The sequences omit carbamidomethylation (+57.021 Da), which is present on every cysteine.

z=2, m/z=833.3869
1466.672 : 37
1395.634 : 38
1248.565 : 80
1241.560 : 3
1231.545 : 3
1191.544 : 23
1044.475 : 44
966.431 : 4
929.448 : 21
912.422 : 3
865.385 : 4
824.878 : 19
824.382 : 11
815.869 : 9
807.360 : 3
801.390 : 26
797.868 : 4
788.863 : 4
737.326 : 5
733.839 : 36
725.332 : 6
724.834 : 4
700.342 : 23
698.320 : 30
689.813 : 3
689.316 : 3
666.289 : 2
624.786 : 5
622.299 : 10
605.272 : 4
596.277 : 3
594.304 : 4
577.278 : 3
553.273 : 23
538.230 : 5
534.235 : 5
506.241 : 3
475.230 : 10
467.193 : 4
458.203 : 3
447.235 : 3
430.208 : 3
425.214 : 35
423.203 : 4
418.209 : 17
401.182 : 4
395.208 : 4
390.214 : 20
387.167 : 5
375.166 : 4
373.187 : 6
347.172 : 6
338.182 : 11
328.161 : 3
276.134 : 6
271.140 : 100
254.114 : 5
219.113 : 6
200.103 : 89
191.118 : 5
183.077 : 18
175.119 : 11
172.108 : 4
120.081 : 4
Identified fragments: [(120.081, "Imm-F"), (172.108, "a2"), (175.119, "y1"), (183.077, "b2-NH3"), (191.118, "int. AF-CO"), (200.103, "b2"), (219.113, "int. AF"), (254.114, "b3-NH3"), (271.140, "b3"), (276.134, "int. FQ"), (338.182, "y2"), (347.172, "int. QAF"), (390.214, "a4"), (401.182, "b4-NH3"), (418.209, "b4"), (423.203, "int. AFGF"), (425.214, "y3"), (447.235, "a5"), (458.203, "b5-NH3"), (467.193, "int. FGFD"), (475.230, "b5"), (553.273, "y4"), (594.304, "a6"), (596.277, "y9^2"), (605.272, "b6-NH3"), (622.299, "b6"), (624.786, "y10^2"), (689.316, "y11-H2O^2"), (689.813, "y11-NH3^2"), (698.320, "y11^2"), (700.342, "y5"), (724.834, "y12-H2O^2"), (725.332, "y12-NH3^2"), (733.839, "y12^2"), (737.326, "b7"), (788.863, "y13-H2O^2"), (797.868, "y13^2"), (801.390, "y6"), (824.382, "precursor-H2O^2"), (824.878, "precursor-NH3^2"), (865.385, "b8"), (912.422, "y7-NH3"), (929.448, "y7"), (966.431, "b9"), (1044.475, "y8"), (1191.544, "y9"), (1231.545, "y10-NH3"), (1241.560, "b11"), (1248.565, "y10"), (1395.634, "y11"), (1466.672, "y12")]
Putative IDs:
* AQAFGFDQTFQSYR (prob. 99%)
Formula: C76H104N20O23
Calculated monoisotopic mass: 1664.7583 Da

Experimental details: Experimental condition: run type: standard. Fragmentation was carried out by HCD. Source: synthetic peptides.